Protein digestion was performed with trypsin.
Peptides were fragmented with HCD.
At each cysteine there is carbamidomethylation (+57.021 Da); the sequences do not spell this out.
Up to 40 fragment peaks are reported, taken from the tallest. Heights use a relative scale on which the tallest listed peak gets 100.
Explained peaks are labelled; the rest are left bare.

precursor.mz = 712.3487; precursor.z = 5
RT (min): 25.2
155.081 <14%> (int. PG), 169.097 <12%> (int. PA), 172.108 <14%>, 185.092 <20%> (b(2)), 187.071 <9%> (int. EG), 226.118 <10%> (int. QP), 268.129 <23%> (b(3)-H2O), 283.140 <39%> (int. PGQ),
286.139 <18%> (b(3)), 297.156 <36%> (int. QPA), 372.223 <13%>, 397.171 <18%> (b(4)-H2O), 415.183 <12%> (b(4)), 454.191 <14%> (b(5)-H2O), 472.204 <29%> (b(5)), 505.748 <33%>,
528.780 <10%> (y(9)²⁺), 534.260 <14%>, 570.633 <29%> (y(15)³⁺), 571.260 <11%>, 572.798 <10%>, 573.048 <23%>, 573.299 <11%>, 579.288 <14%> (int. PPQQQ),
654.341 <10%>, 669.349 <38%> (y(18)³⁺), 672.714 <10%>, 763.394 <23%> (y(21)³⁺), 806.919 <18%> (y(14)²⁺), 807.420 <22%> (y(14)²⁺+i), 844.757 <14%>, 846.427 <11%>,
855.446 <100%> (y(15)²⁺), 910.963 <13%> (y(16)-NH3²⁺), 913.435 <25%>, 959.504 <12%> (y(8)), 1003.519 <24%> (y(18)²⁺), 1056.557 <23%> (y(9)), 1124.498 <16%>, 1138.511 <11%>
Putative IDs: {"(ac)-AATEGVGEAAQGGEPGQPAQPPPQPHPPPPQQQHK": "90%"}
Modified residues: acetylation on the N-terminus
Monoisotopic mass: 3556.7084 Da
Precursor error: -0.3 ppm
Cleavages seen: 10 of 34
Measured neutral mass: 3556.707 Da
Residues the ladder does not order: A1-A2, V6-E14, P15-Q17, P18-Q20, P22-H26, P28-K35